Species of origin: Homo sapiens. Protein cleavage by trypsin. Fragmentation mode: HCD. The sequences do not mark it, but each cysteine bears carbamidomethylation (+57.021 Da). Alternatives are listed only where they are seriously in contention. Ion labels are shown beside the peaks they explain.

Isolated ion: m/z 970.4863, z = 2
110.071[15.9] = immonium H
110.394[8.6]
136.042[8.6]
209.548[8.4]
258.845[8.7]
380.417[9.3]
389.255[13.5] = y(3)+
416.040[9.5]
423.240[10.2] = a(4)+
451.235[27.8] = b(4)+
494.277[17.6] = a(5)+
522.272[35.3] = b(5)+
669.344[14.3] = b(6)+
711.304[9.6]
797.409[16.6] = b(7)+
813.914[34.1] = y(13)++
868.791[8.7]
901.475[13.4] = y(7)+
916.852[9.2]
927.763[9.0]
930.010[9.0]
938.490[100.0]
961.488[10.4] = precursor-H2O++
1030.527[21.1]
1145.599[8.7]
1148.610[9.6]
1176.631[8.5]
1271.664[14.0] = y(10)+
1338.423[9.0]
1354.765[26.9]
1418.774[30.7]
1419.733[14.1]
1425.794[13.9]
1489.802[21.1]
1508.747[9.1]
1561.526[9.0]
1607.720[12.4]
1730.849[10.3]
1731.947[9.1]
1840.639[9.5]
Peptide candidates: {"ALEHAFQLEHIM(ox)DLTR": "90%"}
PTMs: oxidation on M12 | Formula: C85H134N24O26S | Theoretical neutral mass: 1938.9622 Da | Bonds covered: 7 of 15 | Protein match: Cytoplasmic dynein 1 heavy chain 1 (DYNC1H1, Q14204) | Protein positions: 2436-2451 | Neutral mass: 1938.958 Da